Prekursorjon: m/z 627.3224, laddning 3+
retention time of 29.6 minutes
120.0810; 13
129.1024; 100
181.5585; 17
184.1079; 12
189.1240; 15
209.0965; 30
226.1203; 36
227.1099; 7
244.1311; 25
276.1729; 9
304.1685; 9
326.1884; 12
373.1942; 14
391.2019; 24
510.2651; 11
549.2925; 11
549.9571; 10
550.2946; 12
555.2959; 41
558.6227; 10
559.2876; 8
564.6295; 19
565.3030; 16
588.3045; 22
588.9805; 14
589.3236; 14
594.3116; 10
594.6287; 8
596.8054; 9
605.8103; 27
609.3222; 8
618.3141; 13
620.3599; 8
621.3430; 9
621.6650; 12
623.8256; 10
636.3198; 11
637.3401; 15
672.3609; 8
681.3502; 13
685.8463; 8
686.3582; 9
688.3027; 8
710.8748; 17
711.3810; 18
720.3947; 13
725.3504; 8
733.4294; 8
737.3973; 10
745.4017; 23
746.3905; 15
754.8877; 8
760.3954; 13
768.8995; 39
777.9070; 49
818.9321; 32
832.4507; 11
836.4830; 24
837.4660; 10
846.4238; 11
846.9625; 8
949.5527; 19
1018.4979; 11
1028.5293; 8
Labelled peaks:
189.12 y2 +AV
326.19 y3 +H
510.27 y5 +PS
836.48 y8 +ARV
949.55 y9 +L
623.83 y11++ +C(+57.02)H
681.35 y12++ +D
745.40 y13++ +K
818.93 y14++ +F
244.13 b2 +DK
391.20 b3 +F
636.32 b10++
685.85 b11++ +V
777.91 b13++ +PS
846.42 b14++ +H
226.12 b2-H2O
373.19 b3-H2O
768.90 b13-H2O++
621.67 p-NH3+++
120.08 Imm-F
Matches:
1. DKFKDC(+57.02)HLARVPSHAV (confidence 99%)
Elemental formula: C82H130N26O23S | Precursor mass error: -3.7 ppm | Cleavages seen: 10 of 15 | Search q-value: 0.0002 | Observed mass: 1878.945 Da | Order taken from the database: D1-K2, C6-H7, A9-R10, P12-S13, A15-V16

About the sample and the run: organism=Homo sapiens. Experimental condition: material: tear fluid; extract: endogenous peptides (10 kDa filtrate). No enzymatic digestion preceded the measurement of these peptides. Tandem mass spectra were obtained on Orbitrap Eclipse by means of HCD fragmentation.